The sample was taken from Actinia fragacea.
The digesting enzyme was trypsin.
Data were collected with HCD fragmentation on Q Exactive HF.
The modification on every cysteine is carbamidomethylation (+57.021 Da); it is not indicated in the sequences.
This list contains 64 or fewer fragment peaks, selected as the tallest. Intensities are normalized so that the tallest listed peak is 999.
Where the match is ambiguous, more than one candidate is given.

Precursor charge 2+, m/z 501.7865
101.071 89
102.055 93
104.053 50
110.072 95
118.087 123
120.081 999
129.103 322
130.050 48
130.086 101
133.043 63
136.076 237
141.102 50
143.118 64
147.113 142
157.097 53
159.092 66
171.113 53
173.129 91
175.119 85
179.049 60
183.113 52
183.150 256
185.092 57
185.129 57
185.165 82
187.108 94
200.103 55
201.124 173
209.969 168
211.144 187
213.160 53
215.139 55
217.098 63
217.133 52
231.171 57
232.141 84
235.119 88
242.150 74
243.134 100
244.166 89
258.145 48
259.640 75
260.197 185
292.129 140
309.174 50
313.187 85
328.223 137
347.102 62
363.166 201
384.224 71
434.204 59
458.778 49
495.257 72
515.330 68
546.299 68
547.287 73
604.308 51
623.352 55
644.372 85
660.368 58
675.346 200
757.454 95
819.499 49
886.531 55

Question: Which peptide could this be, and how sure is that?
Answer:
1. YQALQAPLV [confident]

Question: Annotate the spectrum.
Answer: 101.071 is imm. Q, 118.087 is y1, 136.076 is imm. Y, 213.160 is y2-H2O, 231.171 is y2, 292.129 is b2, 328.223 is y3, 363.166 is b3, 604.308 is b5, 675.346 is b6

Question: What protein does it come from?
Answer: Spectrin alpha chain, non-erythrocytic 1-like (LOC116308157, A0A6P8J9G7, Actinia tenebrosa), residues 769 to 777.

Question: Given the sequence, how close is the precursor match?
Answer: Error +3.9 ppm vs. calculated m/z 501.7846.

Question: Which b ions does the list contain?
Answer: b2, b3, b5 and b6.